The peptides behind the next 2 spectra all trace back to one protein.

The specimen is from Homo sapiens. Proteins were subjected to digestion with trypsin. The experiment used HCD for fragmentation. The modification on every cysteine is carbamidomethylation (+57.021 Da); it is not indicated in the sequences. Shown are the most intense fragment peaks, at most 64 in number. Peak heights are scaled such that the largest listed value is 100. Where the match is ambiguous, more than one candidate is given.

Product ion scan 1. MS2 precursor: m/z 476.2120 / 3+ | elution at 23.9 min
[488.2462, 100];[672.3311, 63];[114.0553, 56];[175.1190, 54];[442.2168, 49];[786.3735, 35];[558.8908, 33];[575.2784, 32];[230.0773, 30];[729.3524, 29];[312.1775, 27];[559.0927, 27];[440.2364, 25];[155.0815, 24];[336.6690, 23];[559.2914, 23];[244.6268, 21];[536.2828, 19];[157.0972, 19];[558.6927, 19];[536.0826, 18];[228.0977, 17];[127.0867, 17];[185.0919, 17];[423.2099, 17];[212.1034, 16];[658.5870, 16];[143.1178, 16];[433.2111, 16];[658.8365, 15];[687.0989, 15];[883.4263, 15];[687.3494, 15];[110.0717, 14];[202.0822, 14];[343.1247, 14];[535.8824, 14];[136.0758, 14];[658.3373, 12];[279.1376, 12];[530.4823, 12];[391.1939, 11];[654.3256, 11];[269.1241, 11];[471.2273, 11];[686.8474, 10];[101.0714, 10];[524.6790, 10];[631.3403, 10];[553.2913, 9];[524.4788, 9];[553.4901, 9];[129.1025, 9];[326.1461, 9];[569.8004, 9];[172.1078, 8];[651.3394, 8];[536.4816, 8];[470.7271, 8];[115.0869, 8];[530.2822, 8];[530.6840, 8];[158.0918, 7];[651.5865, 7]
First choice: [+42.0106]-ANDSGGPGGPSPSER
How sure: very strong, 99%
Interpreted peaks:
m/z 175.1190: y1
m/z 391.1939: y3
m/z 488.2462: y4
m/z 244.6268: y4++
m/z 575.2784: y5
m/z 672.3311: y6
m/z 336.6690: y6++
m/z 729.3524: y7
m/z 786.3735: y8
m/z 883.4263: y9
m/z 442.2168: y9++
m/z 470.7271: y10++
m/z 114.0553: b1
m/z 228.0977: b2
m/z 343.1247: b3
m/z 158.0918: y1-NH3
m/z 279.1376: y5-H2O++
m/z 654.3256: y6-H2O
m/z 433.2111: y9-H2O++
m/z 127.0867: int. GP-CO
m/z 155.0815: int. GP
m/z 157.0972: int. PS-CO
m/z 185.0919: int. PS
m/z 202.0822: int. SGG
m/z 212.1034: int. GGP
m/z 230.0773: int. ND
m/z 269.1241: int. GGPG

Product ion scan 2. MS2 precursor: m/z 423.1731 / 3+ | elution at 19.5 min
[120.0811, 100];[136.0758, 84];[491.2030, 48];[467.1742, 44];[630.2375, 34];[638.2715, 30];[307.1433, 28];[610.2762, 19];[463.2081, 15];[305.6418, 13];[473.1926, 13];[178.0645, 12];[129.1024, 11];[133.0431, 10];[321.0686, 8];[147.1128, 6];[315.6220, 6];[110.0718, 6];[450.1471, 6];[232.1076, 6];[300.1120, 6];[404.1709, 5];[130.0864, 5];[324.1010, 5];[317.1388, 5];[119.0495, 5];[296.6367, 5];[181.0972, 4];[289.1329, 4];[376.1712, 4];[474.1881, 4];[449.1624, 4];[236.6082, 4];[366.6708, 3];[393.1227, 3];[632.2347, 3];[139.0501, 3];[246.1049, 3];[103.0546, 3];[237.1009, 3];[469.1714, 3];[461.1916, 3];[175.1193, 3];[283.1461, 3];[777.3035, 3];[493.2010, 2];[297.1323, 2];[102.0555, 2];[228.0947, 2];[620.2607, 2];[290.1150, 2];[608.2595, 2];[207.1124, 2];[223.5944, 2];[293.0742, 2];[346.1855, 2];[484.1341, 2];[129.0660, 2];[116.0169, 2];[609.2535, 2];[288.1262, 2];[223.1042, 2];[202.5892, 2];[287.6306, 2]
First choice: CRSSFYCCK
How sure: very strong, 99%
Interpreted peaks:
m/z 147.1128: y1
m/z 307.1433: y2
m/z 467.1742: y3
m/z 630.2375: y4
m/z 315.6220: y4++
m/z 777.3035: y5
m/z 317.1388: b2
m/z 404.1709: b3
m/z 202.5892: b3++
m/z 491.2030: b4
m/z 246.1049: b4++
m/z 638.2715: b5
m/z 129.1024: y1-H2O
m/z 130.0864: y1-NH3
m/z 289.1329: y2-H2O
m/z 290.1150: y2-NH3
m/z 449.1624: y3-H2O
m/z 450.1471: y3-NH3
m/z 300.1120: b2-NH3
m/z 473.1926: b4-H2O
m/z 237.1009: b4-H2O++
m/z 620.2607: b5-H2O
m/z 133.0431: a1
m/z 463.2081: a4
m/z 610.2762: a5
m/z 293.0742: int. CC-CO
m/z 321.0686: int. CC
m/z 324.1010: int. YC
m/z 484.1341: int. YCC
m/z 120.0811: imm. F
m/z 136.0758: imm. Y

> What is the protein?
Egl nine homolog 1 (EGLN1, Q9GZT9).

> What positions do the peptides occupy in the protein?
ANDSGGPGGPSPSER (2-16), CRSSFYCCK (36-44).

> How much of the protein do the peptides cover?
The peptides cover 24 of the 426 residues, i.e. 6%.